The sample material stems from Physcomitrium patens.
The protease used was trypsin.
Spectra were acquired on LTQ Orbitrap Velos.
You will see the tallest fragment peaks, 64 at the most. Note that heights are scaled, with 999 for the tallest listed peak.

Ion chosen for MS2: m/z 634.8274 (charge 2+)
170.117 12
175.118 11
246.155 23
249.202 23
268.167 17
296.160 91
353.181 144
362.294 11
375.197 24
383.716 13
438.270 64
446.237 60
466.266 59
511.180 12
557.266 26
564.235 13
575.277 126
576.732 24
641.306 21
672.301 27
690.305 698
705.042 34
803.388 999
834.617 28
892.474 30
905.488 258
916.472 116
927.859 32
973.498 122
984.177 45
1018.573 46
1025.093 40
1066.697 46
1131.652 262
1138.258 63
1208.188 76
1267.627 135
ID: [Gln->pyro-Glu]-QLAGLLDEAEAR
Assignment confidence: high, 99%
Also possible: none
Mods: cyclisation to pyroglutamate on the N-terminus
Chemical formula: C54H89N15O20
Calculated mass: 1267.6408 Da
Intensity explained: 68%
Bond coverage: 9 of 11
Observed mass: 1267.640 Da
Fragment annotation:
170.117 12 unassigned
175.118 11 y1
246.155 23 y2
249.202 23 unassigned
268.167 17 a3
296.160 91 b3
353.181 144 b4
362.294 11 unassigned
375.197 24 y3
383.716 13 unassigned
438.270 64 a5
446.237 60 y4
466.266 59 b5
511.180 12 unassigned
557.266 26 y5-H2O
564.235 13 unassigned
575.277 126 y5
576.732 24 unassigned
641.306 21 unassigned
672.301 27 y6-H2O
690.305 698 y6
705.042 34 unassigned
803.388 999 y7
834.617 28 unassigned
892.474 30 unassigned
905.488 258 unassigned
916.472 116 y8
927.859 32 unassigned
973.498 122 y9
984.177 45 unassigned
1018.573 46 unassigned
1025.093 40 unassigned
1066.697 46 unassigned
1131.652 262 unassigned
1138.258 63 unassigned
1208.188 76 unassigned
1267.627 135 unassigned